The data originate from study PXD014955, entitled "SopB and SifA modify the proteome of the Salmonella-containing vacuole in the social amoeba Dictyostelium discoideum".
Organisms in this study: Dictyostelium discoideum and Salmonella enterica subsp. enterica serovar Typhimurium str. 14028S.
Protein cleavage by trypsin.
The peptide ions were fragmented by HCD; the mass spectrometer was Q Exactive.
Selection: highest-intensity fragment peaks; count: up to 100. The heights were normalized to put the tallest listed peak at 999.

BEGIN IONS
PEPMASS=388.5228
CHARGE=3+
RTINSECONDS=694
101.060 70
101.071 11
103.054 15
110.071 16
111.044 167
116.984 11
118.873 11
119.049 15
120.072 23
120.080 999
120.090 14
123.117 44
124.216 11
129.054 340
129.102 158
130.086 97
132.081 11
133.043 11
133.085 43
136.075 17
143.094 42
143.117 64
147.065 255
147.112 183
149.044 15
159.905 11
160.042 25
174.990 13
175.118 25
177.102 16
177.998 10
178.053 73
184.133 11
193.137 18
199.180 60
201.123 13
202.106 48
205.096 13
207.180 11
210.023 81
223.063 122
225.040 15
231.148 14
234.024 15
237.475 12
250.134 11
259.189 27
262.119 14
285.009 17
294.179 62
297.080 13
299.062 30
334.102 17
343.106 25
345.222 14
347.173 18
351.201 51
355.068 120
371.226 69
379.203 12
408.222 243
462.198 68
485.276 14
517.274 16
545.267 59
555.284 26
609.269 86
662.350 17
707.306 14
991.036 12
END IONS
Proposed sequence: KM[+15.9949]ADFFGGFK (confidence 99%)
Modified residues: oxidation on M2
Monoisotopic mass: 1162.5481 Da
Precursor error: -1.3 ppm
Bonds covered: 7 of 9
Precursor neutral mass: 1162.547 Da
Order not shown by the fragments: K1-A3
Matched peaks: {"immonium F": 120.080, "y4": 408.222, "y1": 147.112, "y1-18": 129.102, "y1-17": 130.086, "b5": 609.269, "b4": 462.198, "y2": 294.179, "b5-64": 545.267, "y3": 351.201, "y5": 555.284, "b3": 347.173, "internal M[+15.9949]AD": 334.102, "internal FG-28": 177.102, "internal FGG": 262.119, "internal FG": 205.096}